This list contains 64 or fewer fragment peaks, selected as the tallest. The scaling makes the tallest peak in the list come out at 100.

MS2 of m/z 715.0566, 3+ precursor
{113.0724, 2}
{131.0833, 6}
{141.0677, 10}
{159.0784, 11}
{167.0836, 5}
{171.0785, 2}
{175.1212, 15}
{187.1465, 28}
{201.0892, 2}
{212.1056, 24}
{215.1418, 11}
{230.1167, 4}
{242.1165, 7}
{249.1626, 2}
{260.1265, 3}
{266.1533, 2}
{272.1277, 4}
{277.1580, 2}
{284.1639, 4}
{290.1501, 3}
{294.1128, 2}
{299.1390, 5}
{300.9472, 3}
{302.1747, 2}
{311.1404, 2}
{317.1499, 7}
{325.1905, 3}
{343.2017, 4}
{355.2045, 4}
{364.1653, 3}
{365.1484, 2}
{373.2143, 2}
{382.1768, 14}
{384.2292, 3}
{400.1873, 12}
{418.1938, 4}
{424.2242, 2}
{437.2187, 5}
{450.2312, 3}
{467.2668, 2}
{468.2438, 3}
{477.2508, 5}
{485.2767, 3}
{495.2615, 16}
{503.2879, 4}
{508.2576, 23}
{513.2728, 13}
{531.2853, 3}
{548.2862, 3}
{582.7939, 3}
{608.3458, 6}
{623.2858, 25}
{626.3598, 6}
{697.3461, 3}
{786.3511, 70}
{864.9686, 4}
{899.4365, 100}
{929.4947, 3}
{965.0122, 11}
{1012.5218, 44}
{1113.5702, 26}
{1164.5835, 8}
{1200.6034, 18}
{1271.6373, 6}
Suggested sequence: TLAETNANLDQVIDKIEQK 60%
Neutral mass: 2142.148 Da
Interpreted peaks: 187.1465 [a2], 215.1418 [b2], 864.9686 [y15²⁺], 929.4947 [y16²⁺], 965.0122 [y17²⁺], 1012.5218 [y18-H2O²⁺]

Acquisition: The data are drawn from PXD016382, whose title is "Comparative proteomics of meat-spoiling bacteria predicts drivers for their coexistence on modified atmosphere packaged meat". The sample: material: bacterial cells; medium: meat simulation medium; time: exponential growth phase. Digestion: trypsin. MS2 spectra: HCD, acquired on Q Exactive HF-X.